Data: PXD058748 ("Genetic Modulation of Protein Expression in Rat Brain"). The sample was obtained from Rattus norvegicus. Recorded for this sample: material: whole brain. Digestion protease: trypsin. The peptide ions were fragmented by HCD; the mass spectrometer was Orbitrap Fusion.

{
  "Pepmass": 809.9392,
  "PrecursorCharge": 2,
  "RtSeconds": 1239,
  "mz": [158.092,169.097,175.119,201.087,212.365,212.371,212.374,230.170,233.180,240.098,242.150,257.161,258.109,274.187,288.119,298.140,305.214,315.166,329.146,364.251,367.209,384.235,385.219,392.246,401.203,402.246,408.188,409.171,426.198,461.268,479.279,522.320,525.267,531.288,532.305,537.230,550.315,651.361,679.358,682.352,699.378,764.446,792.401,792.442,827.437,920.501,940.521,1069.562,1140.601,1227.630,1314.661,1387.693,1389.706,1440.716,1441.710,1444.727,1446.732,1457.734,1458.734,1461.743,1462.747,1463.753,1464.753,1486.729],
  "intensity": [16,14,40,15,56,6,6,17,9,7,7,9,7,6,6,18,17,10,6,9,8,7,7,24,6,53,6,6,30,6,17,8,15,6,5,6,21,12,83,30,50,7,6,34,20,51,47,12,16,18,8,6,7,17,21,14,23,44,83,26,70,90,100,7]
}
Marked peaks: 679.358 is b4, 402.246 is y3, 920.501 is b6, 699.378 is y6, 940.521 is y8, 175.119 is y1, 792.442 is b5, 426.198 is internal QPAE, 682.352 is y6-NH3, 392.246 is b1, 550.315 is b3, 827.437 is y7, 298.140 is internal PAE, 1227.630 is y11, 305.214 is cleaved tag, 479.279 is b2, 1140.601 is y10, 158.092 is y1-NH3, 525.267 is internal PAEQV, 201.087 is internal AE, 169.097 is internal PA, 651.361 is a4, 1069.562 is y9, 364.251 is a1, 257.161 is y2-NH3, 522.320 is a3, 384.235 is y3-H2O, 240.098 is internal EQ-H2O, 242.150 is internal IQ, 764.446 is a5, 258.109 is internal EQ, 385.219 is y3-NH3, 461.268 is b2-H2O, 274.187 is y2, 531.288 is y4, 329.146 is internal AEQ, 401.203 is internal SAEI, 288.119 is internal SAE, 532.305 is b3-H2O
Match: (+304.21)-SSAEIQPAEQVR
Posterior probability: 0.99
Theoretical neutral mass: 1617.8647 Da
Explained intensity: 54%
Backbone bonds with an ion: 10 of 11
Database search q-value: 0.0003
Taxon: Rattus norvegicus
Neutral mass: 1617.864 Da
Order not shown by the fragments: P7-A8